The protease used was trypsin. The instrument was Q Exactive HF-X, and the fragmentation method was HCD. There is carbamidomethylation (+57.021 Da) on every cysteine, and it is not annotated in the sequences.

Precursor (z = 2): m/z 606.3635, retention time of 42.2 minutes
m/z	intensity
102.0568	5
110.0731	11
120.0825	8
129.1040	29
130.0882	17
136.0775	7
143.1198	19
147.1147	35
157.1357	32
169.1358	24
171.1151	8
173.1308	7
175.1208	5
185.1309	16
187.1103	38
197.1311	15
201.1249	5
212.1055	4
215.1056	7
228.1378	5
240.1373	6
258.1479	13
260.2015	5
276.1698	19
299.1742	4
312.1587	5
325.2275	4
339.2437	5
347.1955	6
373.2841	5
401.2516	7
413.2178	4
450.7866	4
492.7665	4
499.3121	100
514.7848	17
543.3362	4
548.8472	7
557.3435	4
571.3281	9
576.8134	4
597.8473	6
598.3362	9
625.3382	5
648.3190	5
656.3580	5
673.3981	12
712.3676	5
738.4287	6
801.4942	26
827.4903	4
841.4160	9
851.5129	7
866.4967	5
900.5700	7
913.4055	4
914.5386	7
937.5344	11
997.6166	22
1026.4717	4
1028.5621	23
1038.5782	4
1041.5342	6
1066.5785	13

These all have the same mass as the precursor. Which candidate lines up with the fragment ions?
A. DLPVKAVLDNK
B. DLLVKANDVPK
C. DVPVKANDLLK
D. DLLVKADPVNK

C, which is DVPVKANDLLK. b and y ions matched to peaks: 2 for A, 2 for B, 12 for C and 2 for D.

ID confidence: high
Annotated peaks:
147.11: y1
260.20: y2
373.28: y3
673.40: y6
801.49: y7
401.25: y7²⁺
900.57: y8
450.79: y8²⁺
997.62: y9
499.31: y9²⁺
548.85: y10²⁺
215.11: b2
312.16: b3
129.10: y1-H2O
130.09: y1-NH3
187.11: a2
597.85: p-NH3²⁺
169.14: int. VP-CO
197.13: int. VP
325.23: int. PVK
625.34: int. PVKAND